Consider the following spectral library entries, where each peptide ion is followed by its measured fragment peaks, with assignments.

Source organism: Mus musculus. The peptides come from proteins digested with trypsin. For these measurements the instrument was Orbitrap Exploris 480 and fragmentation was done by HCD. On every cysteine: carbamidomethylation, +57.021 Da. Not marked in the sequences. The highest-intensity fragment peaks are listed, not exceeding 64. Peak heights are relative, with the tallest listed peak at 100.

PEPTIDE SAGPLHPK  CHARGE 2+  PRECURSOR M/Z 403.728
110.071 57 imm(H)
112.087 8
115.050 9
115.087 9
120.081 26
127.086 10
129.066 10
129.102 79 y1-H2O
130.086 28 y1-NH3
131.081 55 a2
133.043 12
136.076 28
147.113 44 y1
155.118 12
157.061 14
158.092 18
159.076 24 b2
173.128 12
175.119 100
185.055 8
185.165 11
187.144 10
196.144 8
197.128 21
201.123 16
202.083 20
203.121 10
204.135 11
216.097 10 b3
226.155 8 y2-H2O
232.140 18
233.097 8
240.134 8
244.165 26 y2
247.110 12
258.143 14
274.156 11
276.156 10
285.119 8
288.203 72
296.186 8 y5(2+)
304.164 11
324.694 11 y6(2+)
369.199 7
377.229 10
386.192 16
387.175 13
391.193 43
394.691 20
422.215 7
452.237 9
504.280 20
531.241 8
547.277 16
565.238 27
566.234 8
576.295 16
583.273 9
595.244 8
605.328 32
606.347 12
648.385 19 y6
658.310 10
676.311 19
Assignment confidence: 95%